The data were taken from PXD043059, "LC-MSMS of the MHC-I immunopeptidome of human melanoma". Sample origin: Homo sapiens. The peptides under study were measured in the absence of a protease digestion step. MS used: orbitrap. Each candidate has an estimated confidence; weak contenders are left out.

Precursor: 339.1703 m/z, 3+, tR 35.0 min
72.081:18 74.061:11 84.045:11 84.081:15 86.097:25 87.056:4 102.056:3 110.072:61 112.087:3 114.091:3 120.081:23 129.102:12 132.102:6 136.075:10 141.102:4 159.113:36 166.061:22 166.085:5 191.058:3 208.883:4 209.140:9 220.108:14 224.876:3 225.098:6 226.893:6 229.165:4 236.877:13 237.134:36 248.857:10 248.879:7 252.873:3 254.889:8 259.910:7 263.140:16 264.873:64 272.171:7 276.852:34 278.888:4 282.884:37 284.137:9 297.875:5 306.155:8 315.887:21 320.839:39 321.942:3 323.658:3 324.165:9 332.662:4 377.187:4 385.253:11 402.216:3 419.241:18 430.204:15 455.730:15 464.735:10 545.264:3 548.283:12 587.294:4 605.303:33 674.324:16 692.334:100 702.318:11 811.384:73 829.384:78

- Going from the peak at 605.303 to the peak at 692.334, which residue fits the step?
  The gap comes to 87.031. The residue that fits is serine (S), residue mass 87.032.

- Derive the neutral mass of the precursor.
  (m/z − 1.00728) × 3 = 1014.489 Da.

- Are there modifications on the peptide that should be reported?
  Modifications to report: none.

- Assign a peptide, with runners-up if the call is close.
  SVHSGERPF (prob. 99%)

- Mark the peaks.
  692.334 (y(6)), 829.384 (y(7)), 811.384 (y(7)-18), 110.072 (H immonium), 237.134 (internal VH), 159.113 (a(2)), 605.303 (y(5)), 120.081 (F immonium), 419.241 (y(3)), 72.081 (V immonium), 263.140 (y(2)), 674.324 (y(6)-18), 455.730 (y(8)-18^2+), 430.204 (internal SGER), 548.283 (y(4)), 84.045 (E-18 immonium), 464.735 (y(8)^2+), 209.140 (internal VH-28), 324.165 (b(3)), 306.155 (b(3)-18), 225.098 (internal HS), 166.085 (y(1)), 587.294 (y(5)-18), 377.187 (b(7)^2+), 102.056 (E immonium), 402.216 (y(3)-17), 112.087 (R-17 immonium)

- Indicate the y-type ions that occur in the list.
  y1, y2, y3, y4, y5, y6, y7 and y8.

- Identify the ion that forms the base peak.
  The identity of the m/z 692.334 peak is y(6): the last 6 residues (SGERPF), charge 1+.

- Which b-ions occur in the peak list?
  b3 and b7.